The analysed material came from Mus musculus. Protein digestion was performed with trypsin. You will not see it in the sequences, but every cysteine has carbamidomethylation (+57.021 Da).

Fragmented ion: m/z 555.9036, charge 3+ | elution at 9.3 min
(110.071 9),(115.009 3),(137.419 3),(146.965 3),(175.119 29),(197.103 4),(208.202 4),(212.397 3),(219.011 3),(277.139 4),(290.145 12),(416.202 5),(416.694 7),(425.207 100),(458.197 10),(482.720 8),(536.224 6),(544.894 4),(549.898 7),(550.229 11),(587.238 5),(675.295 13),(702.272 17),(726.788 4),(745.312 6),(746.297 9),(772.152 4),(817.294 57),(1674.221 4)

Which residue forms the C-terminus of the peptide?
Arginine, i.e. R.

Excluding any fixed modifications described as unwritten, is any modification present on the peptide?
Nope.

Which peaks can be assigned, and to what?
175.119: y1, 290.145: y2, 425.207: y6++, 482.720: y7++, 726.788: y11++, 458.197: b4, 587.238: b5, 702.272: b6, 817.294: b7, 746.297: b12++, 416.202: y6-H2O++, 416.694: y6-NH3++, 197.103: b2-NH3, 549.898: precursor-H2O+++, 550.229: precursor-NH3+++, 110.071: imm H

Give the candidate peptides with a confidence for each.
GREDEDDHRHEDR
Certainty: 99%

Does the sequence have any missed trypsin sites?
missed=2; after R2 and R9.

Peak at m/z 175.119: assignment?
The ion at m/z 175.119 is y1, corresponding to the last residue (R), charge 1+.

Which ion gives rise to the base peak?
m/z 425.207: y6++, the last 6 residues (HRHEDR), charge 2+.